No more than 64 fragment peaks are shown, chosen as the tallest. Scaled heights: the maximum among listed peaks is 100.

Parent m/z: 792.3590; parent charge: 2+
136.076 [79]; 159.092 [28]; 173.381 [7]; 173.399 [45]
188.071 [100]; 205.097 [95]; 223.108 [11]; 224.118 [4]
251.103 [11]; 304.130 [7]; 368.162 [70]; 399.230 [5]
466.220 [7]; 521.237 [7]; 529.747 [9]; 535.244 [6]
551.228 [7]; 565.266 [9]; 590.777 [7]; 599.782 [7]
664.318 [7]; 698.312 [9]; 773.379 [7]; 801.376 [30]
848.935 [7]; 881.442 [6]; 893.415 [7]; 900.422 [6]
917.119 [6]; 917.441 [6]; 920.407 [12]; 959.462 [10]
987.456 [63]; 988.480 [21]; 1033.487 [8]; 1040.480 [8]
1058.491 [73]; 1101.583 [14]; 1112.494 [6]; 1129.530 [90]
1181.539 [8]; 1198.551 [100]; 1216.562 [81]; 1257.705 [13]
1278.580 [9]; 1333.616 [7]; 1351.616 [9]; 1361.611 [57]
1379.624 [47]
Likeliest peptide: GTFNMIHWAASYW (very strong, 99%)
Modifications: none | Formula: C76H98N18O18S | Error: +0.5 ppm | Explained intensity: 76% | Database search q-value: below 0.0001 | Order taken from the database: G1-F3, N4-M5
Annotation: b11-H2O 1198.551, y1 205.097, b10 1129.530, b11 1216.562, imm(Y) 136.076, b9 1058.491, y2 368.162, b8 987.456, b12-H2O 1361.611, b12 1379.624, b7 801.376, imm(W) 159.092, y7 920.407, internal SY-CO 223.108, internal SY 251.103, a8 959.462, y10 1278.580, b10++ 565.266, b9++ 529.747, b9-H2O 1040.480, y8 1033.487, a7 773.379, b11-H2O++ 599.782, b9-NH3++ 521.237, b5 551.228, b6 664.318, internal HWAA 466.220, b10-NH3 1112.494

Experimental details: Organism: Ferrimicrobium acidiphilum DSM 19497. The protease used was trypsin. Which instrument and fragmentation? Orbitrap Fusion and HCD.